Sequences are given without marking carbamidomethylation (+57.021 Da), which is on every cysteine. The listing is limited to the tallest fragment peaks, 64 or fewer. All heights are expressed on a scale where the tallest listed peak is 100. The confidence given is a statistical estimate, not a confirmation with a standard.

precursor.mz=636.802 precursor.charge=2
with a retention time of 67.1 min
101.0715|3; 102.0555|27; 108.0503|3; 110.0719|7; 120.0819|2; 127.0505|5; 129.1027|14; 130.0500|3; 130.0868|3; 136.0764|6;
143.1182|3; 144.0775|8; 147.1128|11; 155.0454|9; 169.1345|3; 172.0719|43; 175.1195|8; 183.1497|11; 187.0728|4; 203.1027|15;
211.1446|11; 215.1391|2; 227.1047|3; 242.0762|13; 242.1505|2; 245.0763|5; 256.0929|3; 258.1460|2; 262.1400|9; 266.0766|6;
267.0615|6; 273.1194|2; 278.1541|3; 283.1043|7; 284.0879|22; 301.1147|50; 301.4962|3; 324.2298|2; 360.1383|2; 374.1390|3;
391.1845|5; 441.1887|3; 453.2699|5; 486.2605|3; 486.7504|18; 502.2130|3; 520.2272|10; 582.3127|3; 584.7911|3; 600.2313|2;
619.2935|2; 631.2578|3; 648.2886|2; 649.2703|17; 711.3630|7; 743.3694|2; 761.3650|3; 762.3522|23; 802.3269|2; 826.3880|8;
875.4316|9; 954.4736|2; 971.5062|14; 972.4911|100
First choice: NGEPLLQ[Deamidated]EEDK (99%)
PTMs: deamidation on Q7
Explained intensity: 74%
Bond coverage: 9 of 10
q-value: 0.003
Neutral mass: 1271.589 Da
Residues the ladder does not order: N1-G2
Peak identities: y1 +K = 147.1128 | y2 +D = 262.1400 | y3 +E = 391.1845 | y4 +E = 520.2272 | y5 +Q[Deamidated] = 649.2703 | y6 +L = 762.3522 | y7 +L = 875.4316 | y8 +P = 972.4911 | y8++ = 486.7504 | b2 +NG = 172.0719 | b3 +E = 301.1147 | y1-H2O = 129.1027 | y1-NH3 = 130.0868 | y4-H2O = 502.2130 | y5-H2O = 631.2578 | y8-H2O = 954.4736 | b2-NH3 = 155.0454 | b3-H2O = 283.1043 | b3-NH3 = 284.0879 | a2 = 144.0775 | a3 = 273.1194 | internal-PL-CO = 183.1497 | internal-GE = 187.0728 | internal-PL = 211.1446 | internal-EP = 227.1047 | internal-ED = 245.0763 | internal-PLL = 324.2298 | internal-EPLL = 453.2699 | internal-PLLQ[Deamidated]E = 582.3127 | imm(E) = 102.0555

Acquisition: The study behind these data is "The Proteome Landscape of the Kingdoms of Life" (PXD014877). Recorded for this sample: organism: Gallus gallus; fraction: high-pH fraction 7. Proteins were cut into peptides with trypsin. Precursors were fragmented using HCD; instrument: Q Exactive.